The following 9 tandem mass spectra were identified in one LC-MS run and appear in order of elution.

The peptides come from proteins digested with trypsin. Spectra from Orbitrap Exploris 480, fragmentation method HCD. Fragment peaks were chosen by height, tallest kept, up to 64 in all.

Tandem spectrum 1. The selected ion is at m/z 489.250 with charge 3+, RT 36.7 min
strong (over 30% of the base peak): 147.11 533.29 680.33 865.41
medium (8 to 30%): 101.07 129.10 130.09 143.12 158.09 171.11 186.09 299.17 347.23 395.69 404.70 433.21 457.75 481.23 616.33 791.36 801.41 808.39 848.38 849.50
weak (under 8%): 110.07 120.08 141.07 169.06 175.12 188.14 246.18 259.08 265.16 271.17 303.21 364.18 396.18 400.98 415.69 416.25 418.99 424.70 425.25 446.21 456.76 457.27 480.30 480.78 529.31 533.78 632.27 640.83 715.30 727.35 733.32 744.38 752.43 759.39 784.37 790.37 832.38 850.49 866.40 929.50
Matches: {"NAVDHGIETPEKR": "90%"}
Modified residues: none
Formula: C61H100N20O22
Explained intensity: 10%
Stretches of unproven order: N1-A2, V3-D4, G6-I7, E8-T9, P10-E11
Identified fragments:
mz,ion
110.07,Imm-H
158.09,a2
169.06,b2-NH3
175.12,y1
186.09,b2
265.16,y4++
303.21,y2
529.31,y4
533.78,y9++
640.83,y11++
759.39,y6
929.50,y8
Probable second peptide in the scan: LGQM[+15.9949]GETVK [z=2] - y1 147.11, b2 171.11, y2 246.18, b3 299.17, y3 347.23, b6 632.27, y6 680.33, b7 733.32, b8 832.38, y8 865.41

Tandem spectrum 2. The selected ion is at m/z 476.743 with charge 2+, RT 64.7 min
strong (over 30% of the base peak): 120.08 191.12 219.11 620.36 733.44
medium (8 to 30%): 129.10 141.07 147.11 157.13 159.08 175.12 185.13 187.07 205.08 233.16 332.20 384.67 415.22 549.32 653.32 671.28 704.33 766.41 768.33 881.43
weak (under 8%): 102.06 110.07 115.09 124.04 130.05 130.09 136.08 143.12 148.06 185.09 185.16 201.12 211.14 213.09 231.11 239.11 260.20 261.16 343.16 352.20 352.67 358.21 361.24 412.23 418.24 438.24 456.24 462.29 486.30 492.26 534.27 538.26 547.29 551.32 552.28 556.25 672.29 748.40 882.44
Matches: {"ADITHPLGE": "99%"}
Modified residues: none
Formula: C41H65N11O15
Explained intensity: 16%
Stretches of unproven order: A1-D2, P6-L7
Identified fragments:
mz,ion
102.06,Imm-E
110.07,Imm-H
130.05,y1-H2O
148.06,y1
159.08,a2
187.07,b2
205.08,y2
415.22,y4
534.27,y5-H2O
538.26,b5
552.28,y5
653.32,y6
748.40,b7
766.41,y7
Probable second peptide in the scan: AFLASTTIK [z=2] - y1 147.11, b2 219.11, y2 260.20, b3 332.20, y3 361.24, y4 462.29, y5 549.32, y6 620.36, y7 733.44

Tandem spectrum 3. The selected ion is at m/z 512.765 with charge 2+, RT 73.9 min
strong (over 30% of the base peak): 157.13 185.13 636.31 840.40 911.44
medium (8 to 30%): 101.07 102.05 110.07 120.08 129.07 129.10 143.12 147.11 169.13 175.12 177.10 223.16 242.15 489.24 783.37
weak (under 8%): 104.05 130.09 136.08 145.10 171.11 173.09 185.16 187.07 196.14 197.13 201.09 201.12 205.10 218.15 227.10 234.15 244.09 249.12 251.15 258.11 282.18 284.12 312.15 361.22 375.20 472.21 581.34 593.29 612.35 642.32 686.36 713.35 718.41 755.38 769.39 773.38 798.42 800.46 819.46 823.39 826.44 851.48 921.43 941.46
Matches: {"LAGFFNAER": "99%"}
Modified residues: none
Formula: C47H69N13O13
Explained intensity: 66%
Stretches of unproven order: A7-E8
Identified fragments:
mz,ion
101.07,int AG-CO
102.05,Imm-E
120.08,Imm-F
129.07,int AG
157.13,a2
173.09,int AE-CO
175.12,y1
177.10,int GF-CO
185.13,b2
201.09,int AE
205.10,int GF
242.15,b3
375.20,y3
472.21,y4-NH3
489.24,y4
636.31,y5
783.37,y6
840.40,y7
911.44,y8

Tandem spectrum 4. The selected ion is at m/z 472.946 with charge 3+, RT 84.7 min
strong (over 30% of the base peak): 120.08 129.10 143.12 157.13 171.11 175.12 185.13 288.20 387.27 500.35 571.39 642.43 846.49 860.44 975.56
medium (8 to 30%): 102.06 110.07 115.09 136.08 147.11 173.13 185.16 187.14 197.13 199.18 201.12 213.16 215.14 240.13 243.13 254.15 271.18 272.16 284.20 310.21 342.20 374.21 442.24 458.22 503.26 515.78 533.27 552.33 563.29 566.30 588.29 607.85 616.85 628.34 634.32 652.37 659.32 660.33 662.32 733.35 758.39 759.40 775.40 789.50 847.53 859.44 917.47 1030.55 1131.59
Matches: {"LAEKEGFAALVLR": "99%"}
Modified residues: none
Formula: C65H109N17O18
Explained intensity: 56%
Stretches of unproven order: E5-G6
Identified fragments:
mz,ion
102.06,Imm-E
120.08,Imm-F
157.13,a2
175.12,y1
185.13,b2
185.16,int LV-CO
213.16,int LV
271.18,y2-NH3
288.20,y2
387.27,y3
458.22,int AEKE
500.35,y4
515.78,b10++
552.33,y10++
571.39,y5
607.85,y11-H2O++
616.85,y11++
642.43,y6
652.37,y12++
775.40,b7
789.50,y7
917.47,b9
975.56,y9
1030.55,b10
Probable second peptide in the scan: VALTGLTVAEHFR [z=3] - b2 171.11, b3 284.20, y4 588.29, y5 659.32, y6 758.39, y7 859.44

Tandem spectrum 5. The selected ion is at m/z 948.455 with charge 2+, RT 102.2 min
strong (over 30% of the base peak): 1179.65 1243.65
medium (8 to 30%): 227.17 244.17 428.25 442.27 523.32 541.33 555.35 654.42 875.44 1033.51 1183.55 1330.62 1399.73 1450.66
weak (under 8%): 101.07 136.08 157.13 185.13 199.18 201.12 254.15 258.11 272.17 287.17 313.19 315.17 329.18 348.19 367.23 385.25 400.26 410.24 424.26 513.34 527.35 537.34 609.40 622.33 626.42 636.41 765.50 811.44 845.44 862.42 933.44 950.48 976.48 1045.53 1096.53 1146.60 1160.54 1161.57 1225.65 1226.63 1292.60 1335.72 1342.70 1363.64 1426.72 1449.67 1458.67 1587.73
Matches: {"LAYVSAMDAEGGGLTDIGR": "90%"}
Modified residues: none
Formula: C80H130N22O29S
Explained intensity: 7%
Stretches of unproven order: L1-A2, S5-M7, A9-E10, G11-R19
Identified fragments:
mz,ion
136.08,Imm-Y
157.13,a2
185.13,b2
348.19,b3
845.44,y9
1045.53,y11
1160.54,y12
1449.67,y15
Probable second peptide in the scan: IIISAGVPLGTPGATNM[+15.9949]IR [z=2] - b2 227.17, b6 555.35, b7 654.42, y8 875.44, y9 976.48, y10 1033.51, y11 1146.60, y12 1243.65, y14 1399.73

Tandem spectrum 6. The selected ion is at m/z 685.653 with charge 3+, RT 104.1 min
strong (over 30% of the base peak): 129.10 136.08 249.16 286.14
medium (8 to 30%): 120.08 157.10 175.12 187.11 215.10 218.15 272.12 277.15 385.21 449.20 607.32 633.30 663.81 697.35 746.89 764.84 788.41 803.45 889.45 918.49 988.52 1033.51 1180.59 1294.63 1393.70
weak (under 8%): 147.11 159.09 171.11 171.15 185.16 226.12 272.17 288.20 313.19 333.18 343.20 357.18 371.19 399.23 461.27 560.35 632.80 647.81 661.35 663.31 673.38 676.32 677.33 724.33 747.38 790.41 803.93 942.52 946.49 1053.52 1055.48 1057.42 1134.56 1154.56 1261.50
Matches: {"ADVAVAPGIGFGEM[+15.9949]GDDYVR": "90%"}
Modified residues: oxidation on M14
Formula: C89H135N23O31S
Explained intensity: 28%
Stretches of unproven order: A1-V3, V5-A6, P7-I9, G10-F11, G12-M14, G15-V19
Identified fragments:
mz,ion
120.08,Imm-F
136.08,Imm-Y
175.12,y1
226.12,int APG
286.14,b3
357.18,b4
385.21,int DVAV
724.33,y6
764.84,y14++
1057.42,y9
1261.50,y11
Probable second peptide in the scan: YLGDLVVNFDDSGVVKDAK [z=3] - y1 147.11, y2 218.15, b2 277.15, y3 333.18, b4 449.20, y4 461.27, b6 661.35, y9 918.49, y10 1033.51, y11 1180.59, y12 1294.63, y13 1393.70

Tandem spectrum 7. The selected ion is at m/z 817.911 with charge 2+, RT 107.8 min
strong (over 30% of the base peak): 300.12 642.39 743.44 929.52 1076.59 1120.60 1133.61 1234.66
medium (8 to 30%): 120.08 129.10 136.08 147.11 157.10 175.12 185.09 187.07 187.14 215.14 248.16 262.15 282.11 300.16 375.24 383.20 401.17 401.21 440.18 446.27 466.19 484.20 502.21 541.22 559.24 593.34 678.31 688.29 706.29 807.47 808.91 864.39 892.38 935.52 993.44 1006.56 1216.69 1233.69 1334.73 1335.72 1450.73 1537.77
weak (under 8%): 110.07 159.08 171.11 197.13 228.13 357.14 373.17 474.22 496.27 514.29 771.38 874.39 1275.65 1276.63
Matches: {"PSDTTGFWTPVALSR": "99%"}
Modified residues: none
Formula: C74H111N19O23
Explained intensity: 67%
Stretches of unproven order: P10-V11
Identified fragments:
mz,ion
120.08,Imm-F
157.10,a2
159.08,int TG
171.11,int VA
175.12,y1
185.09,b2
197.13,int PV
262.15,y2
282.11,b3-H2O
300.12,b3
373.17,a4
375.24,y3
401.17,b4
446.27,y4
474.22,a5
484.20,b5-H2O
502.21,b5
541.22,b6-H2O
642.39,y6
688.29,b7-H2O
743.44,y7
808.91,parent-H2O++
864.39,a8
892.38,b8
929.52,y8
993.44,b9
1076.59,y9
1133.61,y10
1234.66,y11
1335.72,y12
1450.73,y13
1537.77,y14

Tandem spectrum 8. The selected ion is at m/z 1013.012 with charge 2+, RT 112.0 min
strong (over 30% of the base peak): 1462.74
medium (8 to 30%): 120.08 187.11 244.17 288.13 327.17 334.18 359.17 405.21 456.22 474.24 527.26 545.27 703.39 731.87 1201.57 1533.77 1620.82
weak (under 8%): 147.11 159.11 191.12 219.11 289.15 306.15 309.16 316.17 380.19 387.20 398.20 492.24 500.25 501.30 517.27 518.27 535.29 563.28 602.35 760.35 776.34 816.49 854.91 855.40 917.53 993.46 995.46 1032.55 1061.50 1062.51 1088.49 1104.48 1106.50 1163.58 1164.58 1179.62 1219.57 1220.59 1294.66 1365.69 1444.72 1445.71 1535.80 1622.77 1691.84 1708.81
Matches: {"SVFASAPADFDTITTGSIPK": "99%"}
Modified residues: none
Formula: C91H141N21O31
Explained intensity: 74%
Stretches of unproven order: S1-V2, G16-I18
Identified fragments:
mz,ion
120.08,Imm-F
147.11,y1
159.11,a2
187.11,b2
191.12,int FA-CO
219.11,int FA
244.17,y2
288.13,int FAS-H2O
306.15,int FAS
316.17,b3-H2O
327.17,int ASAP
334.18,b3
387.20,b4-H2O
405.21,b4
474.24,b5-H2O
492.24,b5
501.30,y5
545.27,b6-H2O
563.28,b6
602.35,y6
703.39,y7
731.87,y14++
816.49,y8
917.53,y9
993.46,b10
1032.55,y10
1179.62,y11
1294.66,y12
1365.69,y13
1444.72,y14-H2O
1445.71,y14-NH3
1462.74,y14
1533.77,y15
1620.82,y16
1691.84,y17

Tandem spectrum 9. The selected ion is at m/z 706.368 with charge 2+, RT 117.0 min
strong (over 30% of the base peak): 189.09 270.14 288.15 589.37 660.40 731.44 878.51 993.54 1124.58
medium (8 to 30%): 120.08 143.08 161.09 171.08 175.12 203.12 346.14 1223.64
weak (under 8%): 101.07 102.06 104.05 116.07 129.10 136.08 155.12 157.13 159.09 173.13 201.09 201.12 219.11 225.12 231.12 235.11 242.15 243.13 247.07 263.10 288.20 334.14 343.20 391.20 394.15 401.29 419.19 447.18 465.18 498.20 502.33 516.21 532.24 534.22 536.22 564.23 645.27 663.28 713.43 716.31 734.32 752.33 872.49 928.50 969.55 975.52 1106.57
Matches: {"STVMDFAASTLLR": "99%"}
Modified residues: none
Formula: C61H102N16O20S
Explained intensity: 92%
Stretches of unproven order: S1-T2
Identified fragments:
mz,ion
104.05,Imm-M
120.08,Imm-F
143.08,int AA
161.09,a2
171.08,b2-H2O
173.13,int TV-CO
175.12,y1
189.09,b2
201.12,int TV
203.12,int VM-CO
219.11,int FA
231.12,int VM
235.11,int DF-CO
247.07,int MD
263.10,int DF
270.14,b3-H2O
288.15,b3
288.20,y2
334.14,int DFA
346.14,int VMD
391.20,a4
394.15,int MDF
401.29,y3
419.19,b4
465.18,int MDFA
502.33,y4
516.21,b5-H2O
534.22,b5
589.37,y5
660.40,y6
663.28,b6-H2O
713.43,y7-H2O
731.44,y7
734.32,b7-H2O
752.33,b7
878.51,y8
975.52,y9-H2O
993.54,y9
1106.57,y10-H2O
1124.58,y10
1223.64,y11